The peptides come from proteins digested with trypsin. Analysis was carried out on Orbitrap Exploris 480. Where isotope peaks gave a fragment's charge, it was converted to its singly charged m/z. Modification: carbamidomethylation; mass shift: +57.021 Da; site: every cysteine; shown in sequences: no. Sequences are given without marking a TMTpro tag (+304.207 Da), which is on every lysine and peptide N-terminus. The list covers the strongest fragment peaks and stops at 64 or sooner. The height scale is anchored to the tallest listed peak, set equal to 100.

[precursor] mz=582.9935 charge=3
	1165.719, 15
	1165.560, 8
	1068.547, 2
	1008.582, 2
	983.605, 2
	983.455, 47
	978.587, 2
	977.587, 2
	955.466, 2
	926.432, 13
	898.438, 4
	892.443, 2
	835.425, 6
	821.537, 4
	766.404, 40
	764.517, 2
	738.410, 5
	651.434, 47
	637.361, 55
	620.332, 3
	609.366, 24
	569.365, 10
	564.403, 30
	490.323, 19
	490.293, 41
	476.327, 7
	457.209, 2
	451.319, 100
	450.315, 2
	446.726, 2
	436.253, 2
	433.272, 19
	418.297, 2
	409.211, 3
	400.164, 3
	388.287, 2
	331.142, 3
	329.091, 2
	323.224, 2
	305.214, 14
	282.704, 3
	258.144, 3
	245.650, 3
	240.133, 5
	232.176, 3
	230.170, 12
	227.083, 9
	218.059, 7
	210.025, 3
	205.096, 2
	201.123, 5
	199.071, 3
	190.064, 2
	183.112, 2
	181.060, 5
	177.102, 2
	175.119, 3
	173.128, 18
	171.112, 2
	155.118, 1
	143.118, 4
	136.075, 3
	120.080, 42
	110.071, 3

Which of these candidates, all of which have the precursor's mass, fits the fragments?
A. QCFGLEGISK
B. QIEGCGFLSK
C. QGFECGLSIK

Candidate C: QGFECGLSIK. Matching the b and y ions to the spectrum gives 3 for A, 4 for B and 12 for C.

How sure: 99%
Assigned peaks: 120.080 -> immonium F, 143.118 -> int. GL-CO, 171.112 -> int. GL, 173.128 -> int. LS-CO, 177.102 -> int. GF-CO, 183.112 -> int. LS-H2O, 190.064 -> int. CG-CO, 201.123 -> int. LS, 205.096 -> int. GF, 218.059 -> int. CG, 240.133 -> int. GLS-H2O, 258.144 -> int. GLS, 282.704 -> y2++, 305.214 -> intact tag, 331.142 -> int. CGL, 433.272 -> b1+, 451.319 -> y1+, 490.293 -> b2+, 564.403 -> y2+, 609.366 -> a3+, 620.332 -> b3-NH3+, 637.361 -> b3+, 651.434 -> y3+, 738.410 -> a4+, 764.517 -> y4+, 766.404 -> b4+, 821.537 -> y5+, 898.438 -> a5+, 926.432 -> b5+, 955.466 -> a6+, 983.455 -> b6+, 1165.560 -> b8-H2O+